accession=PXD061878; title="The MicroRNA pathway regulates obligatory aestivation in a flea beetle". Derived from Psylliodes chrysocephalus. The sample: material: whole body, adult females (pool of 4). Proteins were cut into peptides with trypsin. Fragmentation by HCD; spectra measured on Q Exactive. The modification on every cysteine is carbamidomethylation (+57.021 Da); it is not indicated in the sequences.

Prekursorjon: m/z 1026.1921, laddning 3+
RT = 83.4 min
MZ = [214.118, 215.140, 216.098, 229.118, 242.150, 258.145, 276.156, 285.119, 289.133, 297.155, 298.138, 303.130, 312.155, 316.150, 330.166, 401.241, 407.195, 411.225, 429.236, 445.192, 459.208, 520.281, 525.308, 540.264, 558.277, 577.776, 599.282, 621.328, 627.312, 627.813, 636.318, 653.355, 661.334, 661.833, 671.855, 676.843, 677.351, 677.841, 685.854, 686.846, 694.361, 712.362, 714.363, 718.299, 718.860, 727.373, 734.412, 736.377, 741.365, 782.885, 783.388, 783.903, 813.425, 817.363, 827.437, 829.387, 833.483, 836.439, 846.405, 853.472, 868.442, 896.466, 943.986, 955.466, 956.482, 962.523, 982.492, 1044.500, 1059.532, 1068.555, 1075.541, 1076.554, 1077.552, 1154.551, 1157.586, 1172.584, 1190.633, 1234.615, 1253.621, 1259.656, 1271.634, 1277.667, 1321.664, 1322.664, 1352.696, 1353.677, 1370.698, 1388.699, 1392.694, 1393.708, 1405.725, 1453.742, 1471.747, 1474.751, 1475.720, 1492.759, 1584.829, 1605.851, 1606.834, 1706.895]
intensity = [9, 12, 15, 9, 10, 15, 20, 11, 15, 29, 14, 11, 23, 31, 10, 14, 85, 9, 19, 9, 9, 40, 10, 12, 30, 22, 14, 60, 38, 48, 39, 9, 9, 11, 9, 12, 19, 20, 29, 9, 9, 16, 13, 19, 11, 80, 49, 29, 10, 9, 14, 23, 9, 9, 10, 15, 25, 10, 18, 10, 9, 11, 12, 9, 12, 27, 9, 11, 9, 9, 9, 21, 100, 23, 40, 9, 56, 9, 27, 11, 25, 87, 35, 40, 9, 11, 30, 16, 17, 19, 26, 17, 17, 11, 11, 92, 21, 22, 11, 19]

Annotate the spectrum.
276.156  y2 +EK
407.195  y3 +M
520.281  y4 +I
621.328  y5 +T
734.412  y6 +L
833.483  y7 +V
962.523  y8 +E
1077.552  y9 +D
1190.633  y10 +L
1277.667  y11 +S
1405.725  y12 +Q
1492.759  y13 +S
1605.851  y14 +I
1706.895  y15 +T
316.150  b3 +VTD
429.236  b4 +L
558.277  b5 +E
846.405  b7 +CK
1044.500  b9 +PT
1157.586  b10 +I
1271.634  b11 +N
636.318  b11(2+)
1370.698  b12 +V
685.854  b12(2+)
1471.747  b13 +T
736.377  b13(2+)
1584.829  b14 +I
836.439  b15(2+) +S
943.986  b17(2+) +QS
258.145  y2-H2O
1059.532  y9-H2O
1259.656  y11-H2O
1388.699  y12-NH3
694.361  y12-H2O(2+)
1474.751  y13-H2O
1475.720  y13-NH3
298.138  b3-H2O
411.225  b4-H2O
540.264  b5-H2O
1253.621  b11-H2O
627.312  b11-H2O(2+)
1352.696  b12-H2O
1353.677  b12-NH3
676.843  b12-H2O(2+)
1453.742  b13-H2O
727.373  b13-H2O(2+)
827.437  b15-H2O(2+)
401.241  a4
214.118  int(NV)
215.140  int(TI)
216.098  int(SQ)
229.118  int(DL)
285.119  int(SQS-H2O)
289.133  int(CK)
303.130  int(SQS)
312.155  int(TDL-H2O)
330.166  int(TDL)
445.192  int(SLDE)
459.208  int(TDLE)
627.813  b11-H2O(2+) M+1

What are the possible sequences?
VTDLECKPTINVTISQSLDEVLTIMEK (90%)

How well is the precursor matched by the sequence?
Calculated m/z: 1026.1979; error: -5.7 ppm.

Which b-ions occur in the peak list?
b3, b4, b5, b7, b9, b10, b11, b12, b13, b14, b15 and b17.

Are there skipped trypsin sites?
No.

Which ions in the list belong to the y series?
y2, y3, y4, y5, y6, y7, y8, y9, y10, y11, y12, y13, y14 and y15.